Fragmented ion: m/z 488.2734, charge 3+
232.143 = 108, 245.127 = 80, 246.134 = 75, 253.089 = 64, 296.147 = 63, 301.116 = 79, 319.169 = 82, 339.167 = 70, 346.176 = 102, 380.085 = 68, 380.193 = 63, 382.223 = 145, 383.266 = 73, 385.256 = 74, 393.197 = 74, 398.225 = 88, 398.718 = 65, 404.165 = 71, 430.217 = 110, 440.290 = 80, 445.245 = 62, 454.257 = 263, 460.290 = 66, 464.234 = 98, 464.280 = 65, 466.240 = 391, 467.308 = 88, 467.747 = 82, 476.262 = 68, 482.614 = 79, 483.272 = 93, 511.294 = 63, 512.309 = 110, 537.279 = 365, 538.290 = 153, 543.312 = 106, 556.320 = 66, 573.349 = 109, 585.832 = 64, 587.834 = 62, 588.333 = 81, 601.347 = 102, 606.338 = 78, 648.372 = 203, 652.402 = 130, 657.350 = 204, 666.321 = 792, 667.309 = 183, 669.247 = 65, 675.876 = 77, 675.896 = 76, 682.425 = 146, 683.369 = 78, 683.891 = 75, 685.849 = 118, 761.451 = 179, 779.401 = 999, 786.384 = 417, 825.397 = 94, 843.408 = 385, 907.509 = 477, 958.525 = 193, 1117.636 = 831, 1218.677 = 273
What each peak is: 319.169 (y3), 466.240 (y4), 537.279 (y5), 666.321 (y6), 779.401 (y7), 907.509 (y8), 454.257 (y8^2+), 1117.636 (y10), 1218.677 (y11), 683.369 (y12^2+), 245.127 (b2), 346.176 (b3), 556.320 (b5), 445.245 (y8-H2O^2+), 652.402 (internal PIKLEA)
First choice: PFTPIKLEAFGSR (99%)
Mass error: +0.3 ppm; Cleavages seen: 9 of 12; Source protein: 6-phosphogluconolactonase (pgl, Q9A6N1); Precursor neutral mass: 1461.798 Da

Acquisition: Organism: Caulobacter vibrioides NA1000. The digesting enzyme was trypsin. The instrument used was timsTOF Pro.